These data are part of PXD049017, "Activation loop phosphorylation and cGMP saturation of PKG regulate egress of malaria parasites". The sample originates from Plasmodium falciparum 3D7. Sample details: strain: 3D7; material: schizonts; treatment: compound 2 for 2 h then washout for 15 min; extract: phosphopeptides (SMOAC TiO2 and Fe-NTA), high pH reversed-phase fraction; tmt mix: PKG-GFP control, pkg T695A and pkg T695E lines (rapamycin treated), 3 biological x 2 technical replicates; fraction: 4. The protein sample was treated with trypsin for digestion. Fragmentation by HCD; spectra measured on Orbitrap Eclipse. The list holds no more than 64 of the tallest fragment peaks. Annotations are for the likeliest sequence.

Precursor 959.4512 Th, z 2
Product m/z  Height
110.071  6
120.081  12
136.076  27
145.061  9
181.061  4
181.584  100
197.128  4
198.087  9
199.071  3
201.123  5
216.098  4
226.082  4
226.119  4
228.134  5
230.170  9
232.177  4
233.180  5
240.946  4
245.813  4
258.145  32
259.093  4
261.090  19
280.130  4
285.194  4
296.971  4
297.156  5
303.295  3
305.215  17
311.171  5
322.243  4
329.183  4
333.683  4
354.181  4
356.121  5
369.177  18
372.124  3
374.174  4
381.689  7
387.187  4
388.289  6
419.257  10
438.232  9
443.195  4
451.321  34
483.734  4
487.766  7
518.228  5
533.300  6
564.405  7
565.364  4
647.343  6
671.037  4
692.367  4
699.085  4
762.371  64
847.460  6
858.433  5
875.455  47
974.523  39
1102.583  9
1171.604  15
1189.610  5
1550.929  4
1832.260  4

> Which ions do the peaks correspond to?
- y2-H3PO4+, 145.061
- y3-H3PO4+, 258.145
- intact tag, 305.215
- internal-QSI-H2O, 311.171
- internal-QSI, 329.183
- y3+, 356.121
- internal-IME, 374.174
- y4-H3PO4+, 387.187
- b1+, 419.257
- y5-H3PO4+, 518.228
- b2+, 533.300
- b3+, 647.343
- b4+, 762.371
- a5+, 847.460
- b5-NH3+, 858.433
- b5+, 875.455
- b6+, 974.523
- b7+, 1102.583
- b8-H2O+, 1171.604
- b8+, 1189.610

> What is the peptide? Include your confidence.
(+304.21)-NNNDLVQSIMELS(+79.97)G
Estimated confidence: secure, 99%

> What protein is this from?
Nascent polypeptide-associated complex subunit alpha, putative (PF3D7_0621800, C6KT55), residues 171 to 184.

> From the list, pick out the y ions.
y3.

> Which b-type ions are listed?
b1, b2, b3, b4, b5, b6, b7 and b8.